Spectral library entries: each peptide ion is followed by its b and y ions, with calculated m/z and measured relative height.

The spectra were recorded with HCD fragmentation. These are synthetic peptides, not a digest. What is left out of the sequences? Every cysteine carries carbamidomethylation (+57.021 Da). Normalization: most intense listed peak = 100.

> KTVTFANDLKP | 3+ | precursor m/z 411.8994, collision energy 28
116.071, 100 <y1+>; 244.166, 34 <y2+>; 329.218, 15 <b3+>; 357.250, 8 <y3+>; 430.266, 49 <b4+>;
472.277, 23 <y4+>; 577.334, 72 <b5+>; 586.320, 27 <y5+>; 648.372, 16 <b6+>; 657.357, 14 <y6+>

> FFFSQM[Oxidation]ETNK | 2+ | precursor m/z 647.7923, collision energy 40
147.113, 31 <y1+>; 261.156, 49 <y2+>; 295.144, 100 <b2+>; 362.203, 69 <y3+>; 491.246, 42 <y4+>;
638.281, 35 <y5+>; 766.340, 10 <y6+>; 853.372, 55 <y7+>; 1000.440, 35 <y8+>; 1147.509, 2 <y9+>

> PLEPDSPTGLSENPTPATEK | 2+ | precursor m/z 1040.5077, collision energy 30
147.113, 12 <y1+>; 211.144, 76 <b2+>; 276.155, 6 <y2+>; 340.187, 99 <b3+>; 377.203, 20 <y3+>;
437.239, 6 <b4+>; 545.293, 100 <y5+>; 552.266, 19 <b5+>; 639.298, 15 <b6+>; 646.341, 8 <y6+>;
721.362, 15 <y14++>; 743.393, 54 <y7+>; 764.878, 12 <y15++>; 837.399, 4 <b8+>; 857.436, 23 <y8+>;
870.918, 56 <y17++>; 894.420, 3 <b9+>; 935.439, 6 <y18++>; 986.479, 11 <y9+>; 1007.504, 9 <b10+>;
1073.511, 41 <y10+>; 1186.595, 9 <y11+>; 1223.579, 5 <b12+>; 1243.616, 20 <y12+>; 1337.622, 10 <b13+>;
1344.664, 8 <y13+>; 1441.717, 45 <y14+>; 1528.749, 19 <y15+>; 1535.722, 4 <b15+>; 1643.776, 3 <y16+>;
1740.829, 32 <y17+>

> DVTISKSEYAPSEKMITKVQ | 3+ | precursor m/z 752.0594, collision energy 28
147.076, 95 <y1+>; 215.103, 50 <b2+>; 246.145, 48 <y2+>; 316.150, 79 <b3+>; 374.240, 19 <y3+>;
424.257, 19 <y7++>; 429.234, 13 <b4+>; 475.287, 36 <y4+>; 488.778, 9 <y8++>; 512.253, 5 <b9++>;
516.266, 10 <b5+>; 580.821, 100 <y10++>; 588.372, 29 <y5+>; 616.339, 19 <y11++>; 697.871, 18 <y12++>;
719.412, 45 <y6+>; 731.393, 13 <b7+>; 762.392, 10 <y13++>; 805.908, 63 <y14++>; 833.903, 24 <b15++>;
847.507, 13 <y7+>; 860.436, 22 <b8+>; 869.956, 41 <y15++>; 890.445, 7 <b16++>; 913.472, 100 <y16++>;
940.969, 12 <b17++>; 970.014, 24 <y17++>; 1005.017, 29 <b18++>; 1020.538, 49 <y18++>; 1023.499, 22 <b9+>;
1054.551, 32 <b19++>; 1063.582, 11 <y9+>; 1094.536, 31 <b10+>; 1160.634, 29 <y10+>; 1231.672, 6 <y11+>

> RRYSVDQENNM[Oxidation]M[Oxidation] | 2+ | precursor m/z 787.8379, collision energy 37
166.053, 11 <y1+>; 313.089, 7 <y2+>; 313.210, 7 <b2+>; 389.204, 73 <b6++>; 427.132, 3 <y3+>;
453.233, 5 <b7++>; 517.754, 27 <b8++>; 574.776, 24 <b9++>; 631.797, 48 <b10++>; 662.373, 10 <b5+>;
777.400, 100 <b6+>; 905.459, 4 <b7+>; 1034.501, 6 <b8+>; 1148.544, 6 <b9+>

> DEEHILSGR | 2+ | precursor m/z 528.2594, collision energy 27
175.119, 6 <y1+>; 232.140, 8 <y2+>; 245.077, 24 <b2+>; 319.172, 36 <y3+>; 341.703, 81 <y6++>;
374.119, 5 <b3+>; 406.225, 58 <y7++>; 432.257, 100 <y4+>; 470.746, 32 <y8++>; 511.178, 66 <b4+>;
545.341, 86 <y5+>; 624.262, 40 <b5+>; 682.399, 37 <y6+>; 737.346, 17 <b6+>; 811.442, 16 <y7+>;
824.378, 3 <b7+>; 881.400, 1 <b8+>

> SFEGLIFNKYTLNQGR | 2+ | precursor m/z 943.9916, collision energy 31
175.119, 31 <y1+>; 235.108, 21 <b2+>; 364.150, 8 <b3+>; 421.172, 15 <b4+>; 534.256, 24 <b5+>;
647.340, 9 <b6+>; 677.367, 13 <y11++>; 688.374, 24 <y6+>; 762.420, 19 <y13++>; 826.941, 9 <y14++>;
851.437, 41 <y7+>; 979.532, 21 <y8+>; 1093.575, 45 <y9+>; 1199.609, 6 <b10+>; 1240.643, 100 <y10+>;
1353.727, 42 <y11+>; 1523.833, 14 <y13+>